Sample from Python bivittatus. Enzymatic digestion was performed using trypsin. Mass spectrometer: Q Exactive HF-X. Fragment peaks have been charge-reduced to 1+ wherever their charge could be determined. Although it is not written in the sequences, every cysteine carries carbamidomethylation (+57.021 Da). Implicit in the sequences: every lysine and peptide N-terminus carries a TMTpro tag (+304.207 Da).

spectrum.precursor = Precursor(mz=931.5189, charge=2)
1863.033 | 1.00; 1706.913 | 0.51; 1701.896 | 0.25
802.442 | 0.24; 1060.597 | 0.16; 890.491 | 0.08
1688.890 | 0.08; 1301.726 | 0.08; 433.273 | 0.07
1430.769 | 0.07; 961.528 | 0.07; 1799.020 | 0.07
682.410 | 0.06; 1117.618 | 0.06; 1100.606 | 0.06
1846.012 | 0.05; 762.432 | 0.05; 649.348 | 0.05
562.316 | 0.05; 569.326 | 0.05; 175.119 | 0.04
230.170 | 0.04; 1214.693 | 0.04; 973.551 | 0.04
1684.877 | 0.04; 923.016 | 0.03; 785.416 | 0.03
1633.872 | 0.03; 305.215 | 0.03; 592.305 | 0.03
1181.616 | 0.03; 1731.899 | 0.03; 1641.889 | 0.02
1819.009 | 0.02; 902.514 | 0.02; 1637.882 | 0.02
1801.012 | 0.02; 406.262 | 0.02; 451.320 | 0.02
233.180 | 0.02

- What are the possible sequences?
  QESLQAVPITTSQR
Estimated confidence: 0.99
Other candidates: n/a

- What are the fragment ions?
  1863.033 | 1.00 [?]; 1706.913 | 0.51 [?]; 1701.896 | 0.25 [?]
802.442 | 0.24 [y7]; 1060.597 | 0.16 [b7]; 890.491 | 0.08 [b5]
1688.890 | 0.08 [?]; 1301.726 | 0.08 [?]; 433.273 | 0.07 [b1]
1430.769 | 0.07 [?]; 961.528 | 0.07 [b6]; 1799.020 | 0.07 [?]
682.410 | 0.06 [?]; 1117.618 | 0.06 [?]; 1100.606 | 0.06 [y10]
1846.012 | 0.05 [?]; 762.432 | 0.05 [b4]; 649.348 | 0.05 [b3]
562.316 | 0.05 [b2]; 569.326 | 0.05 [?]; 175.119 | 0.04 [y1]
230.170 | 0.04 [?]; 1214.693 | 0.04 [?]; 973.551 | 0.04 [?]
1684.877 | 0.04 [?]; 923.016 | 0.03 [?]; 785.416 | 0.03 [y7-NH3]
1633.872 | 0.03 [?]; 305.215 | 0.03 [intact tag]; 592.305 | 0.03 [y5]
1181.616 | 0.03 [?]; 1731.899 | 0.03 [?]; 1641.889 | 0.02 [?]
1819.009 | 0.02 [?]; 902.514 | 0.02 [?]; 1637.882 | 0.02 [?]
1801.012 | 0.02 [?]; 406.262 | 0.02 [?]; 451.320 | 0.02 [?]
233.180 | 0.02 [?]

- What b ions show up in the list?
  b1, b2, b3, b4, b5, b6 and b7.

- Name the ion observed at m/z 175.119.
  The ion observed at m/z 175.119 is y1. It represents the last residue (R), charge 1+.

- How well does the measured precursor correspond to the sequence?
  Error +0.1 ppm vs. calculated m/z 931.5188.